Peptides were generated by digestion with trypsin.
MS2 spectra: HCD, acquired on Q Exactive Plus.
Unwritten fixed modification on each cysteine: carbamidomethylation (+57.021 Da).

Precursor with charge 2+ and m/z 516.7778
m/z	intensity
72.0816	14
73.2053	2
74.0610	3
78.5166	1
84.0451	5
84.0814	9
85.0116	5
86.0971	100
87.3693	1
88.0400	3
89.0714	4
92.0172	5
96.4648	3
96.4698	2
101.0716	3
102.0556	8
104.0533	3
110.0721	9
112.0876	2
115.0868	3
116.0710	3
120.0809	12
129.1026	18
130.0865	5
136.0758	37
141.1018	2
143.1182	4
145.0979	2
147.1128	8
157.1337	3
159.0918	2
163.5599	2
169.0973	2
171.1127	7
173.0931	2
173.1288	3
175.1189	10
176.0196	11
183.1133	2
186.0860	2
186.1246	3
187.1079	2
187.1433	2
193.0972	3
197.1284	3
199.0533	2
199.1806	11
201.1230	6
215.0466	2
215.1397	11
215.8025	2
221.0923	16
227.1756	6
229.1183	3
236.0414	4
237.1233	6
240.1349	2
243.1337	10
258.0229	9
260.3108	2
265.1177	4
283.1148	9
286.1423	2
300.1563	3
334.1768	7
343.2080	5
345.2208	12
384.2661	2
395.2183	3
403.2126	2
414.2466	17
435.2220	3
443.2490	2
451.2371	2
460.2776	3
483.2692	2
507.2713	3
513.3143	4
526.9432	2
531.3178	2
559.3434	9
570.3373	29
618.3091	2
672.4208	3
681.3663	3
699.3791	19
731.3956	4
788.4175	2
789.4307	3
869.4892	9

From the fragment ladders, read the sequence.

Precursor record: m/z 516.7778 | charge 2+ | neutral mass 1031.541 Da.

The y ions, taken from the C-terminus, build up from water plus a proton (19.018):
y1 175.1189: +156.1011 = R
y3 343.2080: +168.0891 = possibly A + P (order not shown)
y4 414.2466: +71.0386 = A
y5 513.3143: +99.0677 = V
y6 570.3373: +57.0230 = G
y7 699.3791: +129.0418 = E
y9 869.4892: +170.1101 = possibly A + V, or G + L/I (order not shown)
Last y -> MH+ (whole peptide): 163.06 = Y

b ladder, read from the N-terminal end, beginning with a proton (1.007):
b2 221.0923: +220.0850 = possibly G + Y (order not shown)
b3 334.1768: +113.0845 = L/I

Between the cleavages of b 221.0923 and y 869.4892, by the precursor mass: 57.03 = G

These singly charged ions give only part of the sequence: YGLEGVA[168.0891 Da]R. Each L may be isoleucine.

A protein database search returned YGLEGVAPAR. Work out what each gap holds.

168.0891: PA, 168.090 by calculation
The whole peptide comes to 1031.540 Da, against 1031.541 measured.

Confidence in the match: 0.99
Interpreted peaks:
72.0816 immonium V
84.0451 immonium E-H2O
86.0971 immonium L/I
102.0556 immonium E
112.0876 immonium R-NH3
136.0758 immonium Y
141.1018 internal AP-CO
143.1182 internal GL-CO
169.0973 internal AP
171.1127 internal GL
175.1189 y1
193.0972 a2
215.1397 internal LE-CO
221.0923 b2
240.1349 internal APA
243.1337 internal LE
286.1423 internal EGV
300.1563 internal GLE
334.1768 b3
343.2080 y3
414.2466 y4
513.3143 y5
570.3373 y6
681.3663 y7-H2O
699.3791 y7
869.4892 y9